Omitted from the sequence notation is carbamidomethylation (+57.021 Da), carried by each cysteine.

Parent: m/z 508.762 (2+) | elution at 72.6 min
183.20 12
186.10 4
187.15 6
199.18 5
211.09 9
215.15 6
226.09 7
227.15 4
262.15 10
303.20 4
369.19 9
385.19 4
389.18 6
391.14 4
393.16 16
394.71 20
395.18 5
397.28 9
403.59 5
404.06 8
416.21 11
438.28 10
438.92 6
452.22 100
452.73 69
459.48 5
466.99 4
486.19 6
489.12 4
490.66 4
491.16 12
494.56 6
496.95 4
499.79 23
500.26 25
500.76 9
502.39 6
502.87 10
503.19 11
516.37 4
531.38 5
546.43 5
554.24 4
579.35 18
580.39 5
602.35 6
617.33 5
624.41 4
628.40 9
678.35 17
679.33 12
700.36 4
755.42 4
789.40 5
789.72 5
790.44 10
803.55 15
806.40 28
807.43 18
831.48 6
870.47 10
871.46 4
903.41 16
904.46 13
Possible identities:
- LPQVWMDK (firm, 99%)
Mods: none
Monoisotopic mass: 1015.5161 Da
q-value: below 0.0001
Protein match: Uncharacterized protein (AB1Y20_000244, A0AB34K4V7)
Residues: 120-127
Organism: Prymnesium parvum
Residues the ladder does not order: none
Assigned peaks:
183.20 12 a2
186.10 4 ?
187.15 6 ?
199.18 5 ?
211.09 9 b2
215.15 6 ?
226.09 7 ?
227.15 4 ?
262.15 10 y2
303.20 4 ?
369.19 9 ?
385.19 4 ?
389.18 6 ?
391.14 4 ?
393.16 16 y3
394.71 20 ?
395.18 5 ?
397.28 9 ?
403.59 5 ?
404.06 8 ?
416.21 11 ?
438.28 10 b4
438.92 6 ?
452.22 100 y7(2+)
452.73 69 ?
459.48 5 ?
466.99 4 ?
486.19 6 ?
489.12 4 ?
490.66 4 ?
491.16 12 ?
494.56 6 ?
496.95 4 ?
499.79 23 precursor-H2O(2+)
500.26 25 ?
500.76 9 ?
502.39 6 ?
502.87 10 ?
503.19 11 ?
516.37 4 ?
531.38 5 ?
546.43 5 ?
554.24 4 ?
579.35 18 y4
580.39 5 y4 iso1
602.35 6 ?
617.33 5 ?
624.41 4 b5
628.40 9 ?
678.35 17 y5
679.33 12 ?
700.36 4 ?
755.42 4 b6
789.40 5 y6-NH3
789.72 5 ?
790.44 10 ?
803.55 15 ?
806.40 28 y6
807.43 18 y6 iso1
831.48 6 ?
870.47 10 b7
871.46 4 b7 iso1
903.41 16 y7
904.46 13 ?

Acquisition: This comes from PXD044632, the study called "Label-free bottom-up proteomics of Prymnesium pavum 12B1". Species sampled: Prymnesium parvum. The sample: strain: 12B1; material: lyophilized cell pellet; extract: tryptic peptides (urea/SDS lysate). The digestion used trypsin. Acquisition: CID on Orbitrap Fusion. Low-resolution MS/MS; allow 0.5 m/z on fragment masses.